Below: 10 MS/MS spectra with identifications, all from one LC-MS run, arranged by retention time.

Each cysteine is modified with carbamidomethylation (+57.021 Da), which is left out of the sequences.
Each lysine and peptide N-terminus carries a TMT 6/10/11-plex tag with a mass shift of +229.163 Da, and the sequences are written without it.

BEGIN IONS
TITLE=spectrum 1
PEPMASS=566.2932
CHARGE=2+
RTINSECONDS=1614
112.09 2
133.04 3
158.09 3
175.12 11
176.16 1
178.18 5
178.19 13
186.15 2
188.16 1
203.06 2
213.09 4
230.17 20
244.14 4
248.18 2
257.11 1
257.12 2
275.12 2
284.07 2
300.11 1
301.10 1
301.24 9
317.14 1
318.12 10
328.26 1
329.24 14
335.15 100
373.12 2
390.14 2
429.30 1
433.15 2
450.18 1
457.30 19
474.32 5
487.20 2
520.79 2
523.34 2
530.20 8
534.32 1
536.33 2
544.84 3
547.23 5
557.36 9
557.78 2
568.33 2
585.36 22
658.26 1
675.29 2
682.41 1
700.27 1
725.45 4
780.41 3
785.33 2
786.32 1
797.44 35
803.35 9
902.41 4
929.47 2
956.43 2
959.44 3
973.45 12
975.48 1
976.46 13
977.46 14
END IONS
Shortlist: {"VQQPDCR": "99%"}
Elemental formula: C43[13C]4H79N14[15N]O15S
Cleavages seen: 6 of 6
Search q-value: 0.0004
Order taken from the database: none
Annotated peaks: 112.09 [imm(R-NH3)], 133.04 [imm(C(cam))], 158.09 [y(1)-NH3], 175.12 [y(1)], 213.09 [internal-PD], 230.17 [whole tag], 257.12 [internal-QQ], 301.24 [a(1)], 317.14 [y(2)-H2O], 318.12 [y(2)-NH3], 329.24 [b(1)], 335.15 [y(2)], 373.12 [internal-PDC], 429.30 [a(2)], 433.15 [y(3)-NH3], 450.18 [y(3)], 457.30 [b(2)], 530.20 [y(4)-NH3], 547.23 [y(4)], 557.36 [a(3)], 557.78 [prec-NH3++], 568.33 [b(3)-NH3], 585.36 [b(3)], 658.26 [y(5)-NH3], 675.29 [y(5)], 682.41 [b(4)], 780.41 [b(5)-NH3], 785.33 [y(6)-H2O], 786.32 [y(6)-NH3], 797.44 [b(5)], 803.35 [y(6)]

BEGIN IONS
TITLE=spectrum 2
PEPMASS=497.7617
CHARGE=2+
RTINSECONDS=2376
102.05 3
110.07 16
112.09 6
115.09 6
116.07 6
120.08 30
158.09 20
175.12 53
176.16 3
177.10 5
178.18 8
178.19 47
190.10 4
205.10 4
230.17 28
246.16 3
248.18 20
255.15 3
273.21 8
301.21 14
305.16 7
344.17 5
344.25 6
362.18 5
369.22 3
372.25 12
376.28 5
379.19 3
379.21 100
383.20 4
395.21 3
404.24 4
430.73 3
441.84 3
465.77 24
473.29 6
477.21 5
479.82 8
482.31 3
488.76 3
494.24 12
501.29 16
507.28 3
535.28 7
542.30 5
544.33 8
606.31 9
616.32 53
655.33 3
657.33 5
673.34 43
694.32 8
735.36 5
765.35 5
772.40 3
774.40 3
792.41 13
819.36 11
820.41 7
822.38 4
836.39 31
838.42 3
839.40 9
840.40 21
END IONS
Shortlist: {"AAEDGFR": "99%"}
Elemental formula: C40[13C]4H68N11[15N]O14
Cleavages seen: 6 of 6
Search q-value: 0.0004
Order taken from the database: none
Annotated peaks: 102.05 [imm(E)], 112.09 [imm(R-NH3)], 120.08 [imm(F)], 158.09 [y(1)-NH3], 175.12 [y(1)], 177.10 [internal-GF-CO], 205.10 [internal-GF], 230.17 [whole tag], 273.21 [a(1)], 301.21 [b(1)], 305.16 [y(2)-NH3], 344.25 [a(2)], 362.18 [y(3)-NH3], 372.25 [b(2)], 379.21 [y(3)], 473.29 [a(3)], 477.21 [y(4)-NH3], 488.76 [prec-H2O++], 494.24 [y(4)], 501.29 [b(3)], 616.32 [b(4)], 655.33 [b(5)-H2O], 673.34 [b(5)], 694.32 [y(6)], 792.41 [a(6)], 820.41 [b(6)]

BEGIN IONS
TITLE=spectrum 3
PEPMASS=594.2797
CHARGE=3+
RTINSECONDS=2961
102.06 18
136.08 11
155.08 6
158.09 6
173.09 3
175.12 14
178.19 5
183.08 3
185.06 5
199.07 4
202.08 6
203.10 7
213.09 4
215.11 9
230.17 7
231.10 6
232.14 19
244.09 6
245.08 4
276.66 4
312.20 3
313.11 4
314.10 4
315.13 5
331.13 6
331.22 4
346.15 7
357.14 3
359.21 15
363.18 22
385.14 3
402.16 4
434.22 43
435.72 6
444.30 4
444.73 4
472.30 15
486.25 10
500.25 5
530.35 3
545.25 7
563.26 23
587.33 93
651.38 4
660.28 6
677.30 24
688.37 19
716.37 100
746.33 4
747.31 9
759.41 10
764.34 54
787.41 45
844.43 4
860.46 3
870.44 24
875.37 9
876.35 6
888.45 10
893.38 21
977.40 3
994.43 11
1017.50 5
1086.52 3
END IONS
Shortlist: {"ELDEATESNEAMGR": "99%"}
Elemental formula: C68[13C]4H118N19[15N]O30S
Cleavages seen: 13 of 13
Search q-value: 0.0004
Order taken from the database: none
Annotated peaks: 102.06 [imm(E)], 155.08 [internal-AT-H2O], 158.09 [y(1)-NH3], 173.09 [internal-AT], 175.12 [y(1)], 202.08 [internal-SN], 203.10 [internal-TE-CO], 213.09 [internal-TE-H2O], 215.11 [y(2)-NH3], 230.17 [whole tag], 231.10 [internal-TE], 232.14 [y(2)], 244.09 [internal-NE], 245.08 [internal-DE], 313.11 [internal-ESN-H2O], 315.13 [internal-NEA], 331.13 [internal-ESN], 331.22 [a(1)], 346.15 [y(3)-NH3], 359.21 [b(1)], 363.18 [y(3)], 402.16 [internal-SNEA], 434.22 [y(4)], 444.30 [a(2)], 472.30 [b(2)], 545.25 [y(5)-H2O], 563.26 [y(5)], 587.33 [b(3)], 660.28 [y(6)-NH3], 677.30 [y(6)], 688.37 [a(4)], 716.37 [b(4)], 746.33 [y(7)-H2O], 747.31 [y(7)-NH3], 759.41 [a(5)], 764.34 [y(7)], 787.41 [b(5)], 860.46 [a(6)], 870.44 [b(6)-H2O], 875.37 [y(8)-H2O], 876.35 [y(8)-NH3], 888.45 [b(6)], 893.38 [y(8)], 977.40 [y(9)-NH3], 994.43 [y(9)], 1017.50 [b(7)], 1086.52 [b(8)-H2O]

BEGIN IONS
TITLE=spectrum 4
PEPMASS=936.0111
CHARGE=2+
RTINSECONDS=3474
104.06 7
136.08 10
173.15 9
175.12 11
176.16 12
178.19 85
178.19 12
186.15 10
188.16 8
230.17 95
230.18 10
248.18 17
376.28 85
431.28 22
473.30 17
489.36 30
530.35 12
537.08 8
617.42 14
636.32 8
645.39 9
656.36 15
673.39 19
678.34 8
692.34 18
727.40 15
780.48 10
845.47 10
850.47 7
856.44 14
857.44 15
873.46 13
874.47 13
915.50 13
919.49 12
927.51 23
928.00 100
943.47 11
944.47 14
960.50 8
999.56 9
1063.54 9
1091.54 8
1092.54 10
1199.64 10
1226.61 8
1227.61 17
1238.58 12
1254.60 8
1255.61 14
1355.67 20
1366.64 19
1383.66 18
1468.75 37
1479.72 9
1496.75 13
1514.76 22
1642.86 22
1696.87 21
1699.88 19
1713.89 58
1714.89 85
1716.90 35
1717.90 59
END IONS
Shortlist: {"SRAEAESMYQIK": "99%"}
Elemental formula: C75[13C]8H137N19[15N]2O25S
Cleavages seen: 8 of 11
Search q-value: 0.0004
Order taken from the database: S1-R2, A3-E4, A5-E6
Annotated peaks: 136.08 [imm(Y)], 230.17 [whole tag], 376.28 [y(1)], 473.30 [b(2)], 489.36 [y(2)], 617.42 [y(3)], 645.39 [a(4)], 656.36 [b(4)-NH3], 673.39 [b(4)], 727.40 [b(5)-NH3], 780.48 [y(4)], 845.47 [a(6)], 856.44 [b(6)-NH3], 857.44 [b(6)-NH3 13C], 873.46 [b(6)], 874.47 [b(6) 13C], 943.47 [b(7)-NH3], 960.50 [b(7)], 1063.54 [a(8)], 1091.54 [b(8)], 1092.54 [b(8) 13C], 1226.61 [a(9)], 1254.60 [b(9)]

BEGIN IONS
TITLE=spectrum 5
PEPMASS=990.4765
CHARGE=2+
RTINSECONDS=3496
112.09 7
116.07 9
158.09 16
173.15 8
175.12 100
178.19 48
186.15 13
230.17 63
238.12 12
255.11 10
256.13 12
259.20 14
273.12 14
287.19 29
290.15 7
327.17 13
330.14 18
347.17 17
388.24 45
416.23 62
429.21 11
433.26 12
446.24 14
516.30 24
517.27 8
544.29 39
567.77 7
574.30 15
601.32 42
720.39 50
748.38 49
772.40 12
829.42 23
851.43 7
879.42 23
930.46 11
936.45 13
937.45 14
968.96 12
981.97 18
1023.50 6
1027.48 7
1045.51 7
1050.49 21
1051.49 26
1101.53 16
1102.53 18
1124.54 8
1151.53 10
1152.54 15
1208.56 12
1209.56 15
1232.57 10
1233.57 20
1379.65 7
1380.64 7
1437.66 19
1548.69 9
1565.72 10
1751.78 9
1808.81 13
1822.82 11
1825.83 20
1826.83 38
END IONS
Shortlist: {"GEQGFMGNTGPTGAVGDR": "99%"}
Elemental formula: C79[13C]4H131N24[15N]O29S
Cleavages seen: 16 of 17
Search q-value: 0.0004
Order taken from the database: P11-T12
Annotated peaks: 112.09 [imm(R-NH3)], 158.09 [y(1)-NH3], 175.12 [y(1)], 230.17 [whole tag], 238.12 [internal-TGP-H2O], 256.13 [internal-TGP], 259.20 [a(1)], 273.12 [y(2)-NH3], 287.19 [b(1)], 290.15 [y(2)], 327.17 [internal-PTGA], 330.14 [y(3)-NH3], 347.17 [y(3)], 388.24 [a(2)], 416.23 [b(2)], 429.21 [y(4)-NH3], 446.24 [y(4)], 516.30 [a(3)], 517.27 [y(5)], 544.29 [b(3)], 574.30 [y(6)], 601.32 [b(4)], 720.39 [a(5)], 748.38 [b(5)], 772.40 [y(8)], 829.42 [y(9)], 851.43 [a(6)], 879.42 [b(6)], 930.46 [y(10)], 936.45 [b(7)], 937.45 [b(7) 13C], 981.97 [prec-NH3++], 1027.48 [y(11)-NH3], 1050.49 [b(8)], 1051.49 [b(8) 13C], 1101.53 [y(12)], 1102.53 [y(12) 13C], 1151.53 [b(9)], 1208.56 [b(10)], 1209.56 [b(10) 13C], 1232.57 [y(13)], 1379.65 [y(14)]

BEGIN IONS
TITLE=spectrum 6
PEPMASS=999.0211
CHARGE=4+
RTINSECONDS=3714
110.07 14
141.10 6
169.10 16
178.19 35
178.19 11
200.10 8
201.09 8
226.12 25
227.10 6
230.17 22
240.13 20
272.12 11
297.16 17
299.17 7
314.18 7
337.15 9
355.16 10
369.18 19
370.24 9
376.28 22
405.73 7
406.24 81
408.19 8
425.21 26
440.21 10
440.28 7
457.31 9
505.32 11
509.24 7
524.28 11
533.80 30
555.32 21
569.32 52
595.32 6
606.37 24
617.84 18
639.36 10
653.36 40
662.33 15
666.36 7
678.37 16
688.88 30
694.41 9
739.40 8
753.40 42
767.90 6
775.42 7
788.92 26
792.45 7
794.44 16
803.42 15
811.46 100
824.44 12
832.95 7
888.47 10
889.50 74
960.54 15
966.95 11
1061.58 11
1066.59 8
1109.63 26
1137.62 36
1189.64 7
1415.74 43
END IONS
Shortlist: {"ARPAADPTGAPAAEAAQPQAQVAAHPEQTAPWTEK": "99%"}
Elemental formula: C169[13C]8H276N48[15N]2O55
Cleavages seen: 20 of 34
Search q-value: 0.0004
Order taken from the database: A1-R2, P3-D6, P7-G9, P18-H25, P26-E27
Annotated peaks: 110.07 [imm(H)], 141.10 [internal-PA-CO], 169.10 [internal-PA], 200.10 [internal-AQ], 201.09 [internal-AE], 226.12 [internal-QP], 227.10 [internal-PE], 230.17 [whole tag], 240.13 [internal-PAA], 272.12 [internal-AAE], 297.16 [internal-AQP], 299.17 [internal-AQV], 337.15 [internal-PEQ-H2O], 355.16 [internal-PEQ], 369.18 [internal-PAAE], 376.28 [y(1)], 406.24 [b(6)++], 425.21 [internal-AQPQ], 440.21 [internal-PAAEA], 440.28 [b(2)-NH3], 457.31 [b(2)], 505.32 [y(2)], 524.28 [internal-PQAQV], 533.80 [b(9)++], 569.32 [b(10)++], 595.32 [y(8)++], 606.37 [y(3)], 617.84 [b(11)++], 653.36 [b(12)++], 688.88 [b(13)++], 753.40 [b(14)++], 767.90 [y(11)-H2O++], 775.42 [y(4)-NH3], 788.92 [b(15)++], 792.45 [y(4)], 794.44 [b(6)-NH3], 803.42 [y(12)-H2O++], 811.46 [b(6)], 824.44 [b(16)++], 888.47 [b(17)++], 889.50 [y(5)], 960.54 [y(6)], 1061.58 [y(7)], 1066.59 [b(9)], 1109.63 [a(10)], 1137.62 [b(10)], 1189.64 [y(8)], 1415.74 [y(10)]

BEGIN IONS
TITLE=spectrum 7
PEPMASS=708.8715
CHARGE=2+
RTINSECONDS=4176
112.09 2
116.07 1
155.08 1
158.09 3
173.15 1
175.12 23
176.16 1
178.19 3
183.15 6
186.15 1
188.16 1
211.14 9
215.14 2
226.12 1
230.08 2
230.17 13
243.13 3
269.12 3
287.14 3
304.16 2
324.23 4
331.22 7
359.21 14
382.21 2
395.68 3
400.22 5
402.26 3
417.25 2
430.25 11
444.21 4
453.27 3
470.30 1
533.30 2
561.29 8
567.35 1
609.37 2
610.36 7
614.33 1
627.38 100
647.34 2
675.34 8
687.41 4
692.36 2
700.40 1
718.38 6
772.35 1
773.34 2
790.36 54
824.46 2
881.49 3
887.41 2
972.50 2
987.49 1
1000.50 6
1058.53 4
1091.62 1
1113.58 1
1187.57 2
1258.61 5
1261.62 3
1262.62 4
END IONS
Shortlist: {"EAMNDPLLER": "99%"}
Elemental formula: C57[13C]4H102N15[15N]O20S
Cleavages seen: 9 of 9
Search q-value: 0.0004
Order taken from the database: none
Annotated peaks: 112.09 [imm(R-NH3)], 158.09 [y(1)-NH3], 175.12 [y(1)], 183.15 [internal-PL-CO], 211.14 [internal-PL], 215.14 [internal-LE-CO], 230.08 [internal-ND], 230.17 [whole tag], 243.13 [internal-LE], 287.14 [y(2)-NH3], 304.16 [y(2)], 324.23 [internal-PLL], 331.22 [a(1)], 359.21 [b(1)], 400.22 [y(3)-NH3], 402.26 [a(2)], 417.25 [y(3)], 430.25 [b(2)], 453.27 [internal-PLLE], 533.30 [a(3)], 561.29 [b(3)], 609.37 [y(5)-H2O], 610.36 [y(5)-NH3], 627.38 [y(5)], 647.34 [a(4)], 675.34 [b(4)], 772.35 [b(5)-H2O], 773.34 [b(5)-NH3], 790.36 [b(5)], 887.41 [b(6)], 972.50 [a(7)], 987.49 [y(8)], 1000.50 [b(7)], 1058.53 [y(9)], 1113.58 [b(8)]

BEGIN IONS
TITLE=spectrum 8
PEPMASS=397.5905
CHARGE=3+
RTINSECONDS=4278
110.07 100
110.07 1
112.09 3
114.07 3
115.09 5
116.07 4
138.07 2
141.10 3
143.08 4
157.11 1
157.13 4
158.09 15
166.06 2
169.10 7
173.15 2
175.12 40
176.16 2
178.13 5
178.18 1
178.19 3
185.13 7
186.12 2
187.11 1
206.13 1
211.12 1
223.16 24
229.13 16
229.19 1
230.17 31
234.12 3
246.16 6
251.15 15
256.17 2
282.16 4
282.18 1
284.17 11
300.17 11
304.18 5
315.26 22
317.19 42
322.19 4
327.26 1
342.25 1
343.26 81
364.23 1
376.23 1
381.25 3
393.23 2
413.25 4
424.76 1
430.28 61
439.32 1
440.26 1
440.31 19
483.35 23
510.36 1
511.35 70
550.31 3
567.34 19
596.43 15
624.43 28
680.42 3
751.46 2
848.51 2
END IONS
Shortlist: {"LPALHIAAR": "99%"}
Elemental formula: C52[13C]4H96N15[15N]O12
Cleavages seen: 8 of 8
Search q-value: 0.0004
Order taken from the database: none
Annotated peaks: 110.07 [imm(H)], 112.09 [imm(R-NH3)], 115.09 [internal-AA-CO], 141.10 [internal-PA-CO], 143.08 [internal-AA], 157.11 [y(1)-H2O], 157.13 [internal-AL-CO], 158.09 [y(1)-NH3], 169.10 [internal-PA], 175.12 [y(1)], 185.13 [internal-AL], 223.16 [internal-LH-CO], 229.13 [y(2)-NH3], 230.17 [whole tag], 246.16 [y(2)], 251.15 [internal-LH], 256.17 [internal-IAA], 282.18 [internal-PAL], 284.17 [y(5)++], 300.17 [y(3)-NH3], 315.26 [a(1)], 317.19 [y(3)], 322.19 [internal-ALH], 343.26 [b(1)], 364.23 [internal-LHI], 376.23 [y(7)++], 381.25 [b(5)++], 393.23 [internal-HIAA], 413.25 [y(4)-NH3], 424.76 [y(8)++], 430.28 [y(4)], 440.31 [b(2)], 483.35 [a(3)], 511.35 [b(3)], 550.31 [y(5)-NH3], 567.34 [y(5)], 596.43 [a(4)], 624.43 [b(4)], 680.42 [y(6)], 751.46 [y(7)], 848.51 [y(8)]

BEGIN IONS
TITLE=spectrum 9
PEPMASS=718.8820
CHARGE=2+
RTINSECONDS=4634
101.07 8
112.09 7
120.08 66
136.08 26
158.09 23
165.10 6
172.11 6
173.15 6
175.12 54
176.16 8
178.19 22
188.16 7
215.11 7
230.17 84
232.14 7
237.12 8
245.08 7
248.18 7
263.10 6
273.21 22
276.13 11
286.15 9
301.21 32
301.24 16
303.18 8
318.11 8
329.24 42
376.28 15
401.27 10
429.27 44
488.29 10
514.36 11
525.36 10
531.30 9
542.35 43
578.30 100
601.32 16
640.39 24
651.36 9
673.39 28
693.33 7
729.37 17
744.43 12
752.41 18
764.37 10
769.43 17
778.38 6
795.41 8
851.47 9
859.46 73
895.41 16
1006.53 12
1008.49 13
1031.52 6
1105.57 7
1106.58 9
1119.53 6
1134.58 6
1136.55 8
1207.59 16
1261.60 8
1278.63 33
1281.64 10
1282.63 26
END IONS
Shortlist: {"AQLMADFQAGR": "99%"}
Elemental formula: C59[13C]4H102N17[15N]O18S
Cleavages seen: 10 of 10
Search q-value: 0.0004
Order taken from the database: none
Annotated peaks: 101.07 [imm(Q)], 112.09 [imm(R-NH3)], 120.08 [imm(F)], 158.09 [y(1)-NH3], 175.12 [y(1)], 215.11 [y(2)-NH3], 230.17 [whole tag], 232.14 [y(2)], 263.10 [internal-DF], 273.21 [a(1)], 276.13 [internal-FQ], 286.15 [y(3)-NH3], 301.21 [b(1)], 303.18 [y(3)], 318.11 [internal-MAD], 401.27 [a(2)], 429.27 [b(2)], 514.36 [a(3)], 542.35 [b(3)], 578.30 [y(5)], 673.39 [b(4)], 693.33 [y(6)], 744.43 [b(5)], 764.37 [y(7)], 859.46 [b(6)], 895.41 [y(8)], 1006.53 [b(7)], 1008.49 [y(9)], 1119.53 [y(10)-NH3], 1134.58 [b(8)], 1136.55 [y(10)]

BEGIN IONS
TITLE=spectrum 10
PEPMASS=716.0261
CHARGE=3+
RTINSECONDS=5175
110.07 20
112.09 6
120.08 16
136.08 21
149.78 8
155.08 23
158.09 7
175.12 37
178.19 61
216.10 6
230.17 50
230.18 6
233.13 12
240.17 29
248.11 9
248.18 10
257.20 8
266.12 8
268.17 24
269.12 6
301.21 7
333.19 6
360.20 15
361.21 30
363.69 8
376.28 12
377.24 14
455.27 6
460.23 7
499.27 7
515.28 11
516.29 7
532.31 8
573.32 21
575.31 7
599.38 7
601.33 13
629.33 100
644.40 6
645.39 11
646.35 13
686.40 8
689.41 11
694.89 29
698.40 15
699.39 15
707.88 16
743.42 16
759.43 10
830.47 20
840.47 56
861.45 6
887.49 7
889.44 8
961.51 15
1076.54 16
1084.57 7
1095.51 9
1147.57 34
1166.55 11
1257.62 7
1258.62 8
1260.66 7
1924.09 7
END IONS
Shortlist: {"MPGNPYSSNEPGIGPLMR": "99%"}
Elemental formula: C90[13C]4H149N24[15N]O28S2
Cleavages seen: 10 of 17
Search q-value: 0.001
Order taken from the database: P2-G3, P5-Y6, S7-E10, P15-M17
Annotated peaks: 112.09 [imm(R-NH3)], 136.08 [imm(Y)], 158.09 [y(1)-NH3], 175.12 [y(1)], 230.17 [whole tag], 268.17 [internal-PGI], 269.12 [internal-PGN], 361.21 [b(1)], 499.27 [y(4)-NH3], 515.28 [b(3)], 516.29 [y(4)], 573.32 [y(5)], 601.33 [a(4)], 629.33 [b(4)], 686.40 [y(6)], 743.42 [y(7)], 840.47 [y(8)], 861.45 [a(6)], 889.44 [b(6)], 1257.62 [y(12)], 1258.62 [y(12) 13C]

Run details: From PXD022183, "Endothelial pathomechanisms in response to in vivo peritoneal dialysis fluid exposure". The sample analysed here came from Homo sapiens. The study examines how exposure to conventional glucose-based peritoneal dialysis fluid changes the proteome of peritoneal vascular endothelium. Omental arterioles were micro-dissected from biopsies of children on peritoneal dialysis and of age-matched controls with normal renal function, then compared by TMT multiplexed proteomics; a parallel in vitro endothelial cell model tested dialysis fluid with and without alanyl-glutamine. Micro-dissected arteriolar rings lysed in urea/thiourea/CHAPS buffer, FASP tryptic digestion, TMT 10-plex labelling, pooled, high-pH reverse-phase offline fractionation, low-pH nano-LC-MS/MS with data-dependent top-15 HCD on Orbitrap. Digestion was done with trypsin. Instrument: Q Exactive; fragmentation: HCD.